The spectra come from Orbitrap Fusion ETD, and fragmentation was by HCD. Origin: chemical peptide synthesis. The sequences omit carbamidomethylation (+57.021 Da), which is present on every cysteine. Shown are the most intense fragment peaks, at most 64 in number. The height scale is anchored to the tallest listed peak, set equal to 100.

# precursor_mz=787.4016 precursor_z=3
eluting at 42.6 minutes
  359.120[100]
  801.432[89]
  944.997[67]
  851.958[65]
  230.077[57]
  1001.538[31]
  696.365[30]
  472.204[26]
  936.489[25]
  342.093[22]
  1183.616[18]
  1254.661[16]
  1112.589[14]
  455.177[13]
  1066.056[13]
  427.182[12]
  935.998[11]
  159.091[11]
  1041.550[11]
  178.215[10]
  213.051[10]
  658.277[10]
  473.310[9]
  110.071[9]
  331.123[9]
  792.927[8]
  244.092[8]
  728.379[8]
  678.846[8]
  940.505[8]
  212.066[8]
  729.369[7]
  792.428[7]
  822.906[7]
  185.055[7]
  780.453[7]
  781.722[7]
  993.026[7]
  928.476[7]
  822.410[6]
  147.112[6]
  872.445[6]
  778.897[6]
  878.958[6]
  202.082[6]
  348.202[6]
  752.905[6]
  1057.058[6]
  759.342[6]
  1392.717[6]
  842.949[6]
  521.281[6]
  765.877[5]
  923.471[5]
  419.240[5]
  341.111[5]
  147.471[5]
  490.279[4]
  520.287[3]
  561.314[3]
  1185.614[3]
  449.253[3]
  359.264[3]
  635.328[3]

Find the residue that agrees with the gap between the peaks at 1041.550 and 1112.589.
With a residue mass of 71.037, alanine (A) matches the gap of 71.039.

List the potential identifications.
DNELWTPLHAAATCGHINLVK - 99%

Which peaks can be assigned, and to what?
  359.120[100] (b(3))
  801.432[89] (y(15)^2)
  944.997[67] (y(17)^2)
  851.958[65] (y(16)^2)
  230.077[57] (b(2))
  1001.538[31] (y(18)^2)
  696.365[30] (y(13)^2)
  472.204[26] (b(4))
  936.489[25] (y(17)-NH3^2)
  342.093[22] (b(3)-NH3)
  1183.616[18] (y(11))
  1254.661[16] (y(12))
  1112.589[14] (y(10))
  455.177[13] (b(4)-NH3)
  1066.056[13] (y(19)^2)
  427.182[12] (unassigned)
  935.998[11] (y(17)-H2O^2)
  159.091[11] (imm. W)
  1041.550[11] (y(9))
  178.215[10] (unassigned)
  213.051[10] (b(2)-NH3)
  658.277[10] (b(5))
  473.310[9] (y(4))
  110.071[9] (imm. H)
  331.123[9] (a(3))
  792.927[8] (y(15)-NH3^2)
  244.092[8] (int NE)
  728.379[8] (unassigned)
  678.846[8] (unassigned)
  940.505[8] (y(8))
  212.066[8] (b(2)-H2O)
  729.369[7] (unassigned)
  792.428[7] (y(15)-H2O^2)
  822.906[7] (unassigned)
  185.055[7] (unassigned)
  780.453[7] (unassigned)
  781.722[7] (p-NH3^3)
  993.026[7] (y(18)-NH3^2)
  928.476[7] (unassigned)
  822.410[6] (unassigned)
  147.112[6] (y(1))
  872.445[6] (unassigned)
  778.897[6] (unassigned)
  878.958[6] (unassigned)
  202.082[6] (a(2))
  348.202[6] (int PLH)
  752.905[6] (y(14)^2)
  1057.058[6] (y(19)-H2O^2)
  759.342[6] (unassigned)
  1392.717[6] (unassigned)
  842.949[6] (y(16)-H2O^2)
  521.281[6] (y(9)^2)
  765.877[5] (unassigned)
  923.471[5] (y(8)-NH3)
  419.240[5] (int PLHA)
  341.111[5] (b(3)-H2O)
  147.471[5] (unassigned)
  490.279[4] (int PLHAA)
  520.287[3] (unassigned)
  561.314[3] (int PLHAAA)
  1185.614[3] (unassigned)
  449.253[3] (int TPLH)
  359.264[3] (y(3))
  635.328[3] (unassigned)

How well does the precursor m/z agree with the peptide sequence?
Theoretical m/z 787.3987; mass error +3.7 ppm.

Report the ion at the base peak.
m/z 359.120: b(3), the first 3 residues (DNE), charge 1+.

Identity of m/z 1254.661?
The identity of the m/z 1254.661 peak is y(12): the last 12 residues (AAATCGHINLVK), charge 1+.